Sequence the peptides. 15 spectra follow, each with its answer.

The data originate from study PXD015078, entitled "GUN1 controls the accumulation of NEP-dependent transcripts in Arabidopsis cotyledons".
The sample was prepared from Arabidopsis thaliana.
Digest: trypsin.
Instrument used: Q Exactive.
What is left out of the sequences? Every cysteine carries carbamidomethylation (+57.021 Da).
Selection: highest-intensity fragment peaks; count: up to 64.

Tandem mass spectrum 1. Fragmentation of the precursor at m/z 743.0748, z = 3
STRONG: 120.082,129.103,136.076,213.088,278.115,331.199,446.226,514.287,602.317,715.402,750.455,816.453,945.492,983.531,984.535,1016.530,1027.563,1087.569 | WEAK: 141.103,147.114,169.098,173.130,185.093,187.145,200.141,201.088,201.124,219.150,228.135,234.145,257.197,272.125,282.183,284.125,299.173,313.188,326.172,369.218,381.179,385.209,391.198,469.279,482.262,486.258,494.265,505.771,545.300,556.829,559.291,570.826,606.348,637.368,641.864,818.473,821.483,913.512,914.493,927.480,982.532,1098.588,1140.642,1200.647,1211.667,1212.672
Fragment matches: [(129.10, "b_2++"), (136.08, "Imm-Y"), (141.10, "int(PA-CO)"), (147.11, "y_1"), (169.10, "int(PA)"), (185.09, "int(PS)"), (200.14, "int(NL-CO)"), (201.09, "int(AE)"), (213.09, "int(PD)"), (228.14, "int(NL)"), (234.15, "y_2"), (257.20, "b_2"), (272.13, "int(AAE)"), (278.12, "int(YN)"), (282.18, "int(PAI)"), (284.13, "int(DPA)"), (299.17, "int(NLA)"), (313.19, "y_3-H2O"), (331.20, "y_3"), (381.18, "int(PDPA)"), (385.21, "int(LAAE)"), (391.20, "int(IYN)"), (446.23, "y_4"), (469.28, "b_4"), (494.27, "int(PDPAI)"), (505.77, "b_9-NH3++"), (514.29, "b_9++"), (545.30, "y_5"), (559.29, "int(PAIYN)"), (570.83, "b_10++"), (602.32, "y_6"), (606.35, "b_11++"), (637.37, "b_6"), (641.86, "b_12++"), (715.40, "y_7"), (750.46, "b_7"), (816.45, "y_8"), (913.51, "b_8"), (927.48, "y_9-H2O"), (945.49, "y_9"), (1016.53, "y_10"), (1027.56, "b_9"), (1087.57, "y_11"), (1140.64, "b_10"), (1200.65, "y_12")]
Leading candidate: KKPDPAIYNLAAETLGVDPSK, high, 99%
Matched intensity: 84%
Bonds covered: 17 of 20
Residues whose order the peaks leave open: P3-D4, P5-A6

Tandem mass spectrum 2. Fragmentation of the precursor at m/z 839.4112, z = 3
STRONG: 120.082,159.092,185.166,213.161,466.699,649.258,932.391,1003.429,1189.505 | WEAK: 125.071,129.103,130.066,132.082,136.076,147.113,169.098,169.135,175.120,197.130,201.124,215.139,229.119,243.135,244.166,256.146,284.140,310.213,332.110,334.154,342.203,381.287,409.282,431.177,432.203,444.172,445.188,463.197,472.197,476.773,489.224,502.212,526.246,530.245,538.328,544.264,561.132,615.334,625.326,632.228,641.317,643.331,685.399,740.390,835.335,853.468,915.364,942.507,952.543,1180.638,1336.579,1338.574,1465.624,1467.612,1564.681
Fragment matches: [(120.08, "Imm-F"), (159.09, "Imm-W"), (169.10, "int(AP)"), (169.14, "int(VP-CO)"), (175.12, "y_1"), (185.17, "a_2"), (197.13, "int(VP)"), (201.12, "int(VE-CO)"), (213.16, "b_2"), (215.14, "int(LE-CO)"), (229.12, "int(VE)"), (243.14, "int(LE)"), (256.15, "int(PW-CO)"), (284.14, "int(PW)"), (310.21, "int(PVL)"), (332.11, "int(ESD)"), (334.15, "int(FW)"), (342.20, "b_3"), (409.28, "int(VPVL)"), (431.18, "int(ESDV)"), (432.20, "y_3"), (444.17, "int(PWC)"), (445.19, "int(EFW-H2O)"), (463.20, "int(EFW)"), (466.70, "y_7++"), (472.20, "y_4-NH3"), (489.22, "y_4"), (502.21, "y_8++"), (526.25, "b_5-H2O"), (538.33, "int(PVLVE)"), (544.26, "b_5"), (615.33, "a_6"), (625.33, "b_6-H2O"), (632.23, "y_5-NH3"), (643.33, "b_6"), (649.26, "y_5"), (685.40, "int(PVLVEF)"), (740.39, "b_7"), (835.34, "y_6"), (915.36, "y_7-NH3"), (932.39, "y_7"), (952.54, "b_9"), (1003.43, "y_8"), (1180.64, "b_11"), (1189.51, "y_9"), (1336.58, "y_10"), (1465.62, "y_11"), (1564.68, "y_12")]
Leading candidate: VLESDVPVLVEFWAPWCGPCR, high, 99%
Matched intensity: 90%
Bonds covered: 16 of 20
Residues whose order the peaks leave open: V1-L2, S4-D5, V8-L9, P19-C20

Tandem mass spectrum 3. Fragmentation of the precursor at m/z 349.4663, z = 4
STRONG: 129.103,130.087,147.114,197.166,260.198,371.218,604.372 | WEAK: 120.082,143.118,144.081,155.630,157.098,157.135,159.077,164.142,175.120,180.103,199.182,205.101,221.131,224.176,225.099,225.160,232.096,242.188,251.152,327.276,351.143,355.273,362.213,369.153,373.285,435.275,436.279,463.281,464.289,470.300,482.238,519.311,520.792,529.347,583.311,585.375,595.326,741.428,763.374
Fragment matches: [(129.10, "y_1-H2O"), (130.09, "y_1-NH3"), (147.11, "y_1"), (224.18, "b_2-H2O"), (225.16, "b_2-NH3"), (232.10, "int(SGS)"), (242.19, "b_2"), (260.20, "y_2"), (327.28, "a_3"), (355.27, "b_3"), (362.21, "y_7-H2O++"), (369.15, "int(HSGS)"), (371.22, "y_7++"), (373.29, "y_3"), (463.28, "y_9++"), (470.30, "b_4"), (520.79, "y_10++"), (604.37, "y_6"), (741.43, "y_7")]
Leading candidate: KIIDAIHSGSLLK, high, 99%
Matched intensity: 62%
Bonds covered: 8 of 12
Residues whose order the peaks leave open: K1-I2, A5-I6, S8-S10

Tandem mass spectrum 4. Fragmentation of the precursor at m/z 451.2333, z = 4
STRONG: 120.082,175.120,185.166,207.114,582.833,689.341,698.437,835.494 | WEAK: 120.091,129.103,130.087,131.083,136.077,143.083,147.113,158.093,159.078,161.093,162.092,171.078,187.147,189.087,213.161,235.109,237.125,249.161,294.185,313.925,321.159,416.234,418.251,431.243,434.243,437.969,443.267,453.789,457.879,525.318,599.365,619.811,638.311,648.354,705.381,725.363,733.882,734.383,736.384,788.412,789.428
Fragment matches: [(120.08, "Imm-F"), (129.10, "y_1-H2O"), (130.09, "y_1-NH3"), (131.08, "int(TG-CO)"), (147.11, "y_1"), (159.08, "int(TG)"), (161.09, "int(ST-CO)"), (171.08, "int(ST-H2O)"), (189.09, "int(ST)"), (207.11, "a_2"), (235.11, "b_2"), (418.25, "y_7++"), (443.27, "y_4"), (525.32, "y_9++"), (582.83, "y_10++"), (599.37, "y_5"), (648.35, "y_11++"), (698.44, "y_6"), (705.38, "y_12++"), (725.36, "y_13-NH3++"), (733.88, "y_13++"), (734.38, "y_13++ isotope"), (835.49, "y_7")]
Leading candidate: FSTGNMDTLHVRPQAK, high, 99%
Matched intensity: 54%
Bonds covered: 11 of 15
Residues whose order the peaks leave open: F1-S2, T8-L9, P13-A15

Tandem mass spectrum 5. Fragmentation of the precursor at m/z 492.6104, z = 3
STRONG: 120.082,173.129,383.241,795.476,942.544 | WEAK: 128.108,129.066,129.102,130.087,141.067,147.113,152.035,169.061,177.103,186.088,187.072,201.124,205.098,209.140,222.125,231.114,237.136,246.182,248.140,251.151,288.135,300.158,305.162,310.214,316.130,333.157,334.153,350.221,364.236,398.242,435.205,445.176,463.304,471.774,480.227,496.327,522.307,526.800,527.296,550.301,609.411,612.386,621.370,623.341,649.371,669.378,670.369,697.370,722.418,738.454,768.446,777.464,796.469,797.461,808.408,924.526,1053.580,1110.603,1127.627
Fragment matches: [(120.08, "Imm-F"), (129.10, "y_1-H2O"), (130.09, "y_1-NH3"), (147.11, "y_1"), (169.06, "int(GE-H2O)"), (173.13, "a_2"), (177.10, "int(FG-CO)"), (186.09, "int(GQ)"), (187.07, "int(GE)"), (201.12, "b_2"), (205.10, "int(FG)"), (209.14, "int(HV-CO)"), (237.14, "int(HV)"), (246.18, "y_2"), (251.15, "int(LH)"), (300.16, "int(GEL)"), (333.16, "int(FGQ)"), (350.22, "int(LHV)"), (364.24, "int(LLH)"), (383.24, "y_3"), (398.24, "y_7++"), (463.30, "int(LLHV)"), (471.77, "y_8++"), (480.23, "int(FGQF)"), (496.33, "y_4"), (526.80, "y_9-H2O++"), (527.30, "y_9-NH3++"), (609.41, "y_5"), (738.45, "y_6"), (777.46, "y_7-H2O"), (795.48, "y_7"), (924.53, "y_8-H2O"), (942.54, "y_8"), (1053.58, "y_9-NH3"), (1110.60, "y_10-NH3"), (1127.63, "y_10")]
Leading candidate: SIFGQFGELLHVK via the M+1 peak, fairly high, 90%
Matched intensity: 80%
Bonds covered: 10 of 12
Residues whose order the peaks leave open: S1-I2, G4-Q5

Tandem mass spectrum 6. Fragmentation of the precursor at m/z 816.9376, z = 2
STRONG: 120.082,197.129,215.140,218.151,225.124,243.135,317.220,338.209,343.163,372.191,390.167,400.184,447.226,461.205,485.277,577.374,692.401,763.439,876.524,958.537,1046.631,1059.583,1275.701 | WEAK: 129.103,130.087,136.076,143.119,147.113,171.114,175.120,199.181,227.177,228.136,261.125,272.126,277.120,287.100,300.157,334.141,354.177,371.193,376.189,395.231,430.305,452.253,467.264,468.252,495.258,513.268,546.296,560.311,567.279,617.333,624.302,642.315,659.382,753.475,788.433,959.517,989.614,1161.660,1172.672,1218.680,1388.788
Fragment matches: [(120.08, "Imm-F"), (175.12, "y_1"), (261.13, "b_2"), (390.17, "b_3"), (461.21, "b_4"), (788.43, "y_7"), (958.54, "y_9"), (1059.58, "y_10"), (1172.67, "y_11")]
Leading candidate: (ac)-AFEALTGINGDLITR, fairly high, 90%
Matched intensity: 13%
Bonds covered: 7 of 14
Residues whose order the peaks leave open: A1-F2, G7-I8, N9-T14

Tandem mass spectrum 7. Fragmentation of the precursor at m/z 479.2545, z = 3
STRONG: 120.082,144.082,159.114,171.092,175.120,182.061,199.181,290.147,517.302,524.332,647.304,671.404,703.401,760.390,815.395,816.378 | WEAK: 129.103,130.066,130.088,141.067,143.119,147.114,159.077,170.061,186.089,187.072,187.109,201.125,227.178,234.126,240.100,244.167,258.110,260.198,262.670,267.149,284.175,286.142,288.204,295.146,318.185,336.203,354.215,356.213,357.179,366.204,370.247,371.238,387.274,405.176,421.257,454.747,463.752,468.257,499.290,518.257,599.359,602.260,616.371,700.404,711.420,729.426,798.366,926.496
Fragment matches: [(120.08, "Imm-F"), (129.10, "y_1-H2O"), (130.09, "y_1-NH3"), (147.11, "y_1"), (186.09, "b_3"), (260.20, "y_2"), (357.18, "int(VEQ)"), (370.25, "y_3-H2O"), (499.29, "y_4-H2O"), (517.30, "y_4"), (602.26, "b_7-H2O"), (616.37, "y_5"), (703.40, "y_6")]
Leading candidate: GGAFTGEISVEQLK, fairly high, 90%
Matched intensity: 23%
Bonds covered: 6 of 13
Species: Arabidopsis thaliana
Residues whose order the peaks leave open: G1-A3, F4-I8, E11-Q12

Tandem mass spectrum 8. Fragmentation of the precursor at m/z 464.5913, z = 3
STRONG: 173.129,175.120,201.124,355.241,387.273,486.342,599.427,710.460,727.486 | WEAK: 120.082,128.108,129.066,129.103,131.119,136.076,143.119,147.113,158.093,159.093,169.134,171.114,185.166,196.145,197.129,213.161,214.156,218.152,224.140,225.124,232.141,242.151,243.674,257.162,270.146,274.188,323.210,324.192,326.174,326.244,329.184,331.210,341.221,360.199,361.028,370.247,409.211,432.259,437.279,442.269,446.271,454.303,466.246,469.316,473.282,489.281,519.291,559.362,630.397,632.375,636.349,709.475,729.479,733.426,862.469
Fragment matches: [(136.08, "Imm-Y"), (143.12, "a_2"), (158.09, "y_1-NH3"), (171.11, "b_2"), (175.12, "y_1"), (232.14, "y_2"), (331.21, "y_3"), (432.26, "y_4"), (519.29, "y_5"), (632.38, "y_6"), (733.43, "y_7"), (862.47, "y_8")]
Leading candidate: GLYPVETISTVGR, fairly high, 90%
Matched intensity: 10%
Bonds covered: 9 of 12
Residues whose order the peaks leave open: G1-L2, Y3-V5

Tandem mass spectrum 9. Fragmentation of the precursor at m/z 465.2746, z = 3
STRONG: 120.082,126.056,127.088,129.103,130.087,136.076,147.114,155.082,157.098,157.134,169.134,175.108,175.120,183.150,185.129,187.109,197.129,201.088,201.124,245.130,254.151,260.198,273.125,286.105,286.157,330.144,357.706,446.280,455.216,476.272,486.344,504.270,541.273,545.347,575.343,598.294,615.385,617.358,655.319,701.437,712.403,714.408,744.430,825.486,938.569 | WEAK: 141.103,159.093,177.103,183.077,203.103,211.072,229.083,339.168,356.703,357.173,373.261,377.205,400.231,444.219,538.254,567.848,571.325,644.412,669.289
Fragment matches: [(129.10, "y_1-H2O"), (130.09, "y_1-NH3"), (147.11, "y_1"), (175.11, "a_2"), (203.10, "b_2"), (254.15, "int(GPV)"), (339.17, "b_4-H2O"), (356.70, "y_6++"), (357.17, "b_4"), (377.21, "y_3"), (476.27, "y_4"), (567.85, "y_10++"), (575.34, "y_5"), (712.40, "y_6"), (825.49, "y_7"), (938.57, "y_8")]
Leading candidate: TTGPVLIHVVTEK, high, 99%
Matched intensity: 26%
Bonds covered: 10 of 12
Residues whose order the peaks leave open: T11-E12

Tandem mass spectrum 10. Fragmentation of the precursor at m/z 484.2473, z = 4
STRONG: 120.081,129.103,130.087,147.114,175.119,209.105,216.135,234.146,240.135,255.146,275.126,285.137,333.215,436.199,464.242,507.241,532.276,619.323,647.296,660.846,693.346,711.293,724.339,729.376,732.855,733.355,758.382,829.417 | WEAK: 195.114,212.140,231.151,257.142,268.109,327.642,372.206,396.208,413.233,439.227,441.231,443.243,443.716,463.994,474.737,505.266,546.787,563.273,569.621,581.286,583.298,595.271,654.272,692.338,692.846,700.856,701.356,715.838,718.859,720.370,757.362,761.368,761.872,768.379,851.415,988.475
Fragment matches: [(120.08, "Imm-F"), (129.10, "y_1-H2O"), (130.09, "y_1-NH3"), (147.11, "y_1"), (216.14, "y_2-H2O"), (234.15, "y_2"), (333.22, "y_3"), (396.21, "b_3-NH3"), (413.23, "b_3"), (532.28, "b_4-H2O"), (619.32, "y_10++"), (660.85, "y_11-CH4SO++"), (692.85, "y_11++"), (693.35, "y_11++ isotope"), (724.34, "b_11-NH3++"), (729.38, "y_12-CH4SO++"), (732.86, "b_11++"), (733.36, "b_11++ isotope"), (761.37, "y_12++"), (761.87, "y_12++ isotope")]
Leading candidate: KFHHM(ox)FTERPHHVSK, high, 99%
Matched intensity: 46%
Bonds covered: 7 of 14
Residues whose order the peaks leave open: K1-H3, F6-H11

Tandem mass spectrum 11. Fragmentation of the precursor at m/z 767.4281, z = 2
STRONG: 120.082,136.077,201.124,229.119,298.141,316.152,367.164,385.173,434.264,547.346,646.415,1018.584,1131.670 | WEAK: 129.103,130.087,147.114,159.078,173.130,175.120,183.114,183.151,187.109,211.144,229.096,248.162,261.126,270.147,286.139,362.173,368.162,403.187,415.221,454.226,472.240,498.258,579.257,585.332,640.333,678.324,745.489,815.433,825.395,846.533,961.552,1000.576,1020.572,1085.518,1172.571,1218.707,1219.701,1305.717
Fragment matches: [(129.10, "y_1-H2O"), (130.09, "y_1-NH3"), (147.11, "y_1"), (187.11, "int(SV)"), (201.12, "a_2"), (229.12, "b_2"), (248.16, "y_2"), (286.14, "int(IGD)"), (298.14, "b_3-H2O"), (316.15, "b_3"), (385.17, "b_4-H2O"), (403.19, "b_4"), (415.22, "int(DTVV)"), (434.26, "y_4"), (498.26, "b_5-H2O"), (547.35, "y_5"), (646.42, "y_6"), (745.49, "y_7"), (846.53, "y_8"), (961.55, "y_9"), (1000.58, "y_10-H2O"), (1018.58, "y_10"), (1131.67, "y_11"), (1218.71, "y_12"), (1219.70, "y_12 isotope"), (1305.72, "y_13")]
Leading candidate: DLSSIGDTVVISVTK, high, 99%
Matched intensity: 72%
Bonds covered: 12 of 14
Residues whose order the peaks leave open: D1-L2, S12-V13

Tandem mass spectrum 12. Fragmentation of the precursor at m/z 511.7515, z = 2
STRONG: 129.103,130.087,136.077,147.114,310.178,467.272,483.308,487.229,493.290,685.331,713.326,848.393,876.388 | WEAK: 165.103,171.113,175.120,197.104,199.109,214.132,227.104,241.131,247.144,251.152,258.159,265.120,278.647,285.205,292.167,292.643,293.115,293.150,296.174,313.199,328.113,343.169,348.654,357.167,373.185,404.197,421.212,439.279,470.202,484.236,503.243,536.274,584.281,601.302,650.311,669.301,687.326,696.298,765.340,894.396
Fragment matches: [(129.10, "y_1-H2O"), (130.09, "y_1-NH3"), (136.08, "Imm-Y"), (147.11, "y_1"), (199.11, "int(PE-CO)"), (227.10, "int(PE)"), (241.13, "b_2-NH3"), (258.16, "b_2"), (265.12, "int(EY-CO)"), (292.17, "y_2-H2O"), (292.64, "b_5++"), (293.12, "int(EY)"), (293.15, "y_2-NH3"), (310.18, "y_2"), (348.65, "b_6-NH3++"), (357.17, "b_6++"), (373.19, "b_3"), (421.21, "y_3-H2O"), (470.20, "b_4-NH3"), (487.23, "b_4"), (503.24, "prec-NH3++"), (536.27, "y_4"), (584.28, "b_5"), (650.31, "y_5"), (685.33, "a_6"), (696.30, "b_6-NH3"), (713.33, "b_6"), (765.34, "y_6"), (848.39, "a_7"), (876.39, "b_7")]
Leading candidate: TRDNPEYK, high, 99%
Matched intensity: 74%
Bonds covered: 6 of 7
Residues whose order the peaks leave open: T1-R2

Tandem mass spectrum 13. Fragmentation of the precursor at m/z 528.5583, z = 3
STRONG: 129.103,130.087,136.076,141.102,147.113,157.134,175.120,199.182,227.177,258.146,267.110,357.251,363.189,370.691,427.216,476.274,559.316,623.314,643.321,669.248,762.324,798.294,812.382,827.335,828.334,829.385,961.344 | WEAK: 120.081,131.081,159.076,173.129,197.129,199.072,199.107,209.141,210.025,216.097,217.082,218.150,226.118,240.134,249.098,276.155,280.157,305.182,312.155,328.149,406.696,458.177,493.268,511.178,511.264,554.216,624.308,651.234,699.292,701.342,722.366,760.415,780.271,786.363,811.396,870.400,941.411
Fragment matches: [(129.10, "y_1-H2O"), (130.09, "y_1-NH3"), (131.08, "a_2"), (136.08, "Imm-Y"), (147.11, "y_1"), (159.08, "b_2"), (199.07, "int(SE-H2O)"), (217.08, "int(SE)"), (249.10, "int(EH-H2O)"), (258.15, "y_2-H2O"), (267.11, "int(EH)"), (276.16, "y_2"), (280.16, "y_5-CH4SO++"), (312.16, "y_5++"), (363.19, "y_3"), (476.27, "y_4"), (511.18, "int(EHED)"), (554.22, "b_5"), (623.31, "y_5"), (651.23, "b_6-H2O"), (669.25, "b_6"), (780.27, "b_7-H2O"), (786.36, "y_6"), (798.29, "b_7"), (961.34, "b_8")]
Leading candidate: GTEHEDEYM(ox)ISEK, high, 99%
Matched intensity: 51%
Bonds covered: 9 of 12
Species: Arabidopsis thaliana
Residues whose order the peaks leave open: G1-T2, E3-E5

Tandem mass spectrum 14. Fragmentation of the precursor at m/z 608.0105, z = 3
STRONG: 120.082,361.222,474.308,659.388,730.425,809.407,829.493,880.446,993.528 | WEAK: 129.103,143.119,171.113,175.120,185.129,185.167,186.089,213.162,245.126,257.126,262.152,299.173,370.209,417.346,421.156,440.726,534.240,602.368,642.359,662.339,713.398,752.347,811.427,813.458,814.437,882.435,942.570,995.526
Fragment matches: [(120.08, "Imm-F"), (143.12, "int(VA-CO)"), (171.11, "int(VA)"), (175.12, "y_1"), (185.13, "int(AL)"), (185.17, "int(LV-CO)"), (186.09, "int(GQ)"), (213.16, "int(LV)"), (245.13, "y_2-NH3"), (257.13, "int(AGQ)"), (262.15, "y_2"), (299.17, "int(GQL)"), (361.22, "y_3"), (370.21, "int(AGQL)"), (421.16, "int(PCY)"), (440.73, "b_7++"), (474.31, "y_4"), (534.24, "int(PCYL)"), (602.37, "y_5"), (642.36, "y_6-NH3"), (659.39, "y_6"), (662.34, "b_5"), (713.40, "y_7-NH3"), (730.43, "y_7"), (752.35, "int(PCYLFA)"), (809.41, "b_6"), (829.49, "y_8"), (880.45, "b_7"), (942.57, "y_9"), (993.53, "b_8")]
Leading candidate: KPCYLFALVAGQLVSR, high, 99%
Matched intensity: 92%
Bonds covered: 11 of 15
Residues whose order the peaks leave open: K1-L5

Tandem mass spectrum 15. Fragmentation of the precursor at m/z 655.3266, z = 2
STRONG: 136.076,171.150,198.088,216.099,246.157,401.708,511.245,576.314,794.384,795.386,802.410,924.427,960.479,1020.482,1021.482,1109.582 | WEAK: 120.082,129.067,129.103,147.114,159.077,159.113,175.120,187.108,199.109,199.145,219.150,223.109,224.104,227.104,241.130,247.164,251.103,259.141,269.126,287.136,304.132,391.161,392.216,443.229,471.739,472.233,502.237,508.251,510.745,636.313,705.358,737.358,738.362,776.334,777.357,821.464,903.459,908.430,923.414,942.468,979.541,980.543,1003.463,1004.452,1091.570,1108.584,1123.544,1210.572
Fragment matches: [(136.08, "Imm-Y"), (159.11, "a_2"), (175.12, "y_1"), (187.11, "b_2"), (246.16, "y_2"), (401.71, "y_8++"), (443.23, "y_9-H2O++"), (471.74, "y_10-H2O++"), (472.23, "y_10-NH3++"), (576.31, "y_6"), (705.36, "y_7"), (802.41, "y_8"), (903.46, "y_9"), (942.47, "y_10-H2O"), (960.48, "y_10"), (1123.54, "y_11"), (1210.57, "y_12")]
Leading candidate: VSYGTPESATAAR, high, 99%
Matched intensity: 36%
Bonds covered: 9 of 12
Residues whose order the peaks leave open: S8-A11